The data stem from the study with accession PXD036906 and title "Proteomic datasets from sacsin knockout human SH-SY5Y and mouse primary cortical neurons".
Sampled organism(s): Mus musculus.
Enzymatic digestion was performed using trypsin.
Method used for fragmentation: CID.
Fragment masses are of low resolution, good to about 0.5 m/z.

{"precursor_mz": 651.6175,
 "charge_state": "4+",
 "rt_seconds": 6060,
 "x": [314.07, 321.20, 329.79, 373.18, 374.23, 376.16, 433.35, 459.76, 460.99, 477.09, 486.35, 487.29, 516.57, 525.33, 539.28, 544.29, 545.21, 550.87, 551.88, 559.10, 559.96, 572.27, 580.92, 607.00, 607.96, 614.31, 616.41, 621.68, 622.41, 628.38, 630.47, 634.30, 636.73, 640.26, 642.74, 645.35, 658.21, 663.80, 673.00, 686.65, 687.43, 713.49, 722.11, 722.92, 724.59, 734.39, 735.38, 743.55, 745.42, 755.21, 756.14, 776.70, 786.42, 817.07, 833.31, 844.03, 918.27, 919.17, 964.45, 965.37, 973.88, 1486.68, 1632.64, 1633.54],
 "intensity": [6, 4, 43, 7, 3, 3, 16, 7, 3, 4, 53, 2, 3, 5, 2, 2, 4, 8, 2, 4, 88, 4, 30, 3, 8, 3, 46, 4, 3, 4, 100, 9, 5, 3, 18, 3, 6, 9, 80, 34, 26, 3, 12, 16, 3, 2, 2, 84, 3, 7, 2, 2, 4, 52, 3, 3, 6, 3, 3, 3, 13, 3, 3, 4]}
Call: [TMT6plex]-SLDPLYNQVLLFPESPQGK[TMT6plex] (0.99)
Mass error: -0.1 ppm | Intensity explained: 80% | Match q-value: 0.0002 | Observed mass: 2602.441 Da
What each peak is: 630.47 [b_9++]; 559.96 [y_8++]; 743.55 [b_11++]; 673.00 [y_10++]; 486.35 [y_7++]; 817.07 [b_12++]; 616.41 [y_9++]; 329.79 [y_4++]; 686.65 [b_10++]; 580.92 [b_8++]; 433.35 [y_2]; 722.92 [y_11++]; 973.88 [b_15++]; 663.80 [y_10-H2O++]; 373.18 [y_5++]; 755.21 [b_5]; 918.27 [b_6]; 658.21 [y_4]; 786.42 [y_12++]; 1633.54 [b_12 13C]; 545.21 [b_3]; 376.16 [y_1]; 1632.64 [b_12]; 919.17 [b_6 13C]; 964.45 [b_15-H2O++]; 745.42 [y_5]; 640.26 [y_4-H2O]; 756.14 [b_5 13C]; 734.39 [b_11-H2O++]